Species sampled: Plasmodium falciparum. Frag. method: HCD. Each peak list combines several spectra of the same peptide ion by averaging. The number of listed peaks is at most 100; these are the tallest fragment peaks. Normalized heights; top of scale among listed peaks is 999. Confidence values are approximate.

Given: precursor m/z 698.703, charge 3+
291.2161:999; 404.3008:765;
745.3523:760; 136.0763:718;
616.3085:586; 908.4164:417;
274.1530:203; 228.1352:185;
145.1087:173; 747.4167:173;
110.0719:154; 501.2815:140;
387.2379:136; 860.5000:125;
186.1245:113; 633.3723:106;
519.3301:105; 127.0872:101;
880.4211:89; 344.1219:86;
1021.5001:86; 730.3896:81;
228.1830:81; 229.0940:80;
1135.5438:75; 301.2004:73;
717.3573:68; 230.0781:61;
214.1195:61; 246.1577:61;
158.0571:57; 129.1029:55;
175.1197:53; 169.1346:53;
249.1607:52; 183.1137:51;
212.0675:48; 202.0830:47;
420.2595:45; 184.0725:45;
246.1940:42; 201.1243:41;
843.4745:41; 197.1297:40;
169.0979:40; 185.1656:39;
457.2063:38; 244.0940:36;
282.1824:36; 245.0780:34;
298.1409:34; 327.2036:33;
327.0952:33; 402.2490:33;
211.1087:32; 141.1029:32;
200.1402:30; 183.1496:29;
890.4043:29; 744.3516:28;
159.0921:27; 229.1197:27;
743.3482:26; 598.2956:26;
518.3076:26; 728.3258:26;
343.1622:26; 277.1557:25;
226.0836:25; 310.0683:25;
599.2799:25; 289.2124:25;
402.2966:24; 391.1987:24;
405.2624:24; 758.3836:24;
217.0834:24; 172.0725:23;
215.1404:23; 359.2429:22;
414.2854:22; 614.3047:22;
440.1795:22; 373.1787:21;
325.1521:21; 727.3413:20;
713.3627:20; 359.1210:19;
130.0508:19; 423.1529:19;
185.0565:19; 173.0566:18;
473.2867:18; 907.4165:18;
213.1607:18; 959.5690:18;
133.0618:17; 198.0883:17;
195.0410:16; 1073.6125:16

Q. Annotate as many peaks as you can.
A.
291.22	y1
404.30	y2
519.33	y3
633.37	y4
747.42	y5
860.50	y6
959.57	y7
1073.61	y8
274.15	b1
387.24	b2
501.28	b3
616.31	b4
745.35	b5
908.42	b6
1021.50	b7
1135.54	b8
730.39	y5-NH3
843.47	y6-NH3
598.30	b4-H2O
599.28	b4-NH3
727.34	b5-H2O
728.33	b5-NH3
890.40	b6-H2O
246.16	a1
359.24	a2
473.29	a3
717.36	a5
880.42	a6
185.17	internal VL-CO
186.12	internal NV-CO
200.14	internal IN-CO
201.12	internal DI-CO
202.08	internal ND-CO
213.16	internal VL
214.12	internal NV
217.08	internal DE-CO
228.14	internal IN
229.09	internal NN
229.12	internal DI
230.08	internal ND
245.08	internal DE
249.16	internal YL-CO
277.16	internal YL
327.20	internal LNV
343.16	internal IND
344.12	internal NND
359.12	internal NDE
391.20	internal YLN
457.21	internal LNND
136.08	imm(Y)
145.11	intact tag

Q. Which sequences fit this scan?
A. [iTRAQ4plex]-EINDEYLNVLNNDIK[iTRAQ4plex]
Estimated confidence: high

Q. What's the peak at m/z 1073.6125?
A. The peak at m/z 1073.6125 is assigned to y8, which represents the last 8 residues (NVLNNDIK), charge 1+.

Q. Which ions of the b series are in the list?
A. b1, b2, b3, b4, b5, b6, b7 and b8.